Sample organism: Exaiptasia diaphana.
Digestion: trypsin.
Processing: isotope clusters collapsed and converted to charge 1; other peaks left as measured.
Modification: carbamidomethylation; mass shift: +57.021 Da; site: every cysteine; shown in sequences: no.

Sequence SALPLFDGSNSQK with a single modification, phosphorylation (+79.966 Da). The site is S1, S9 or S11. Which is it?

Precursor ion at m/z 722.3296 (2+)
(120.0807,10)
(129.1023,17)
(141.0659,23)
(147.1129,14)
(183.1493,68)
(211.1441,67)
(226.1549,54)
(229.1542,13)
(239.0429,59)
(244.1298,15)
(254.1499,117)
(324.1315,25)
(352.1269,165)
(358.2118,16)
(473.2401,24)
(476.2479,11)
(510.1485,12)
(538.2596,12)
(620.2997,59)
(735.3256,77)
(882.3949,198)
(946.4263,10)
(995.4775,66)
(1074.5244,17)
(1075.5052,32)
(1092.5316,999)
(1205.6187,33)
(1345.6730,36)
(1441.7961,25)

Modification at S1 explains b3 at 352.1269, y8 at 882.3949 and y10 at 1092.5316; modification at S9 does not. Modification at S1 explains b3 at 352.1269, y8 at 882.3949 and y10 at 1092.5316; modification at S11 does not. S1 carries the modification: S(ph)ALPLFDGSNSQK.

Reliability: almost certain
Assigned peaks: imm F 120.08, y1-H2O 129.10, b2-H3PO4 141.07, y1 147.11, LP-CO internal 183.15, LP internal 211.14, b2 239.04, b3-H3PO4 254.15, a3 324.13, b3 352.13, PLF internal 358.21, PLFD internal 473.24, y4 476.25, y10-NH3^2 538.26, y6 620.30, y7 735.33, y8 882.39, y9 995.48, y10-H2O 1074.52, y10-NH3 1075.51, y10 1092.53, y11 1205.62